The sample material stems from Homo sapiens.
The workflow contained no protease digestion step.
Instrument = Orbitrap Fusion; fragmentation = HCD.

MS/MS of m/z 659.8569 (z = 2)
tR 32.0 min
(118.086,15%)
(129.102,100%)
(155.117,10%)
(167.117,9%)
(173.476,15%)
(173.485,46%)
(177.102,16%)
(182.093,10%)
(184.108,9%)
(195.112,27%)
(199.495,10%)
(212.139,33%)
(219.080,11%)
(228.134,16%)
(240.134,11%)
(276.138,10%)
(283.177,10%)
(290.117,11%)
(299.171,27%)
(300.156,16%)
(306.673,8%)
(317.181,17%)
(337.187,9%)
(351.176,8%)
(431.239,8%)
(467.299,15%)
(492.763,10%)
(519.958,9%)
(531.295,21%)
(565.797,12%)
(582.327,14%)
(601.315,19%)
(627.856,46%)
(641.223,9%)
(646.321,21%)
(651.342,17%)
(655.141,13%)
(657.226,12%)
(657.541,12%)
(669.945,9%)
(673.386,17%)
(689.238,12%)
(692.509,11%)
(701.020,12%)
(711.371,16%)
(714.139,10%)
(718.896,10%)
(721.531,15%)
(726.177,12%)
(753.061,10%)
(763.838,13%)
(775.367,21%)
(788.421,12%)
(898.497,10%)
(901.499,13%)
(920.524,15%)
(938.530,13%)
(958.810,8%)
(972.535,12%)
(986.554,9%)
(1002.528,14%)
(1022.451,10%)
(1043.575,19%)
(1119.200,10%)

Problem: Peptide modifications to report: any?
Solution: Yes. Modification(s): oxidation on M2.

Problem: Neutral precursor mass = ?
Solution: A neutral mass of 1317.699 Da follows from (m/z − 1.00728) × 2.

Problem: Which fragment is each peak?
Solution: 627.856 is prec-CH4SO^2+, 212.139 is b2-CH4SO, 299.171 is y3-H2O, 531.295 is b5, 775.367 is b7, 646.321 is b6, 1043.575 is y10, 601.315 is b11^2+, 651.342 is prec-NH3^2+, 317.181 is y3, 673.386 is y6, 711.371 is b7-CH4SO, 300.156 is y3-NH3, 467.299 is b5-CH4SO, 118.086 is y1, 1002.528 is b9, 582.327 is b6-CH4SO, 901.499 is y8, 938.530 is b9-CH4SO, 788.421 is y7, 972.535 is y9, 565.797 is b10^2+, 290.117 is int(M[Oxidation]AA), 283.177 is b3-CH4SO, 492.763 is b9-H2O^2+, 276.138 is b2

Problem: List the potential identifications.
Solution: KM[Oxidation]AAIDEKVQAV
Estimated probability: 99%

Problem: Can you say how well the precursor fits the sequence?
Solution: Calculation gives m/z 659.8554, hence an error of +2.3 ppm.

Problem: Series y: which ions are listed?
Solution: y1, y3, y6, y7, y8, y9 and y10.

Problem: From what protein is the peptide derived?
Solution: Tetratricopeptide repeat protein 28 (TTC28, Q96AY4), residues 2346 to 2357.